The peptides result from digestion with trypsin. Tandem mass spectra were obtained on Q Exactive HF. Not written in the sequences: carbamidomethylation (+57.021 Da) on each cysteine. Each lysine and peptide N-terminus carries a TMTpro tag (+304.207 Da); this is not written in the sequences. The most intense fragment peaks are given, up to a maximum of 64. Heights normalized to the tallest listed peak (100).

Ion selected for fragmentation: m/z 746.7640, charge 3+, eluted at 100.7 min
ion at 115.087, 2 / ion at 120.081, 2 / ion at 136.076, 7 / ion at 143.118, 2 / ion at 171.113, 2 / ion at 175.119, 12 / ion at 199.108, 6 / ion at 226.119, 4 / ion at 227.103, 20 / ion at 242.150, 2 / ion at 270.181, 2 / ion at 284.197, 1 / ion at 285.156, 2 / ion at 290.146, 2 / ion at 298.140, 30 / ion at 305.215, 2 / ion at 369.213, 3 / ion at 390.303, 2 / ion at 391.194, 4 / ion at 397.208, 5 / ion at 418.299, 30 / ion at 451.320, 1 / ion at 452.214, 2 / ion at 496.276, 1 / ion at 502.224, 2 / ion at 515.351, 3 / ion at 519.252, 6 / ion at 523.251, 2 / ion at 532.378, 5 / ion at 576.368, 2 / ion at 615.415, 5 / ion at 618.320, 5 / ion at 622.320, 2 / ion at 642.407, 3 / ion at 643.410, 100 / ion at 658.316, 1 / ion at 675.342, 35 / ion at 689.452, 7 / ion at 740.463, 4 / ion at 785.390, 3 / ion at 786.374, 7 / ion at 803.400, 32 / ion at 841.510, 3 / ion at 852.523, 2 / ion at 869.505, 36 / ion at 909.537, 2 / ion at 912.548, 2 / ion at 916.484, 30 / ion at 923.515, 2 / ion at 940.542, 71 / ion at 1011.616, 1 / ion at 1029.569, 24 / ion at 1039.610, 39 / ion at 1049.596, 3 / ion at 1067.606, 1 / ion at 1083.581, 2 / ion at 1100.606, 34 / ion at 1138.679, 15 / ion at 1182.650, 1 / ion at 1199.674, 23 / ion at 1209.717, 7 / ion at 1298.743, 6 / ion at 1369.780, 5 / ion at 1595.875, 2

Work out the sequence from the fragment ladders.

The precursor at m/z 746.7640 with charge 3+ has a neutral mass of 2237.270 Da.

The y series is read from the C-terminus and starts from water plus a proton (19.018):
y1 175.119: +156.101 = R
y2 290.146: +115.027 = D
y3 391.194: +101.048 = T
y4 519.252: +128.058 = Q
y5 618.320: +99.068 = V
y6 675.342: +57.022 = G
y7 803.400: +128.058 = Q
y8 916.484: +113.084 = L/I
y9 1029.569: +113.085 = L/I
y10 1100.606: +71.037 = A
y11 1199.674: +99.068 = V
y12 1298.743: +99.069 = V
y13 1369.780: +71.037 = A
y15 1595.875: +226.095 = a gap (could be E + P, in either order)
Delta (MH+ - last y): 642.40 = a stretch that the mass alone does not identify

Here is the b series, read from the N-terminus and starting from a proton (1.007):
b1 418.299: +417.292 = L/I with the terminal +304.21
b2 515.351: +97.052 = P
b3 643.410: +128.059 = Q
b4 740.463: +97.053 = P
b5 869.505: +129.042 = E
b6 940.542: +71.037 = A
b7 1039.610: +99.068 = V
b8 1138.679: +99.069 = V
b9 1209.717: +71.038 = A

With a calculated mass of 2237.270 Da, LPQPEAVVALLQGVQTDR is the matched peptide. These steps cannot tell L from I.

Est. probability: 0.99
Explained peaks:
143.118 internal AV-CO
171.113 internal AV
175.119 y1
199.108 internal PE-CO
226.119 internal PQ
227.103 internal PE
242.150 internal LQ
270.181 internal AVV
284.197 internal VAL
285.156 internal QGV
290.146 y2
298.140 internal PEA
305.215 intact tag
390.303 a1
391.194 y3
397.208 internal PEAV
418.299 b1
452.214 internal PQPE
496.276 internal PEAVV
502.224 y4-NH3
515.351 b2
519.252 y4
523.251 internal PQPEA
615.415 a3
618.320 y5
622.320 internal PQPEAV
643.410 b3
658.316 y6-NH3
675.342 y6
740.463 b4
785.390 y7-H2O
786.374 y7-NH3
803.400 y7
841.510 a5
869.505 b5
912.548 a6
916.484 y8
923.515 b6-NH3
940.542 b6
1011.616 a7
1029.569 y9
1039.610 b7
1083.581 y10-NH3
1100.606 y10
1138.679 b8
1182.650 y11-NH3
1199.674 y11
1209.717 b9
1298.743 y12
1369.780 y13
1595.875 y15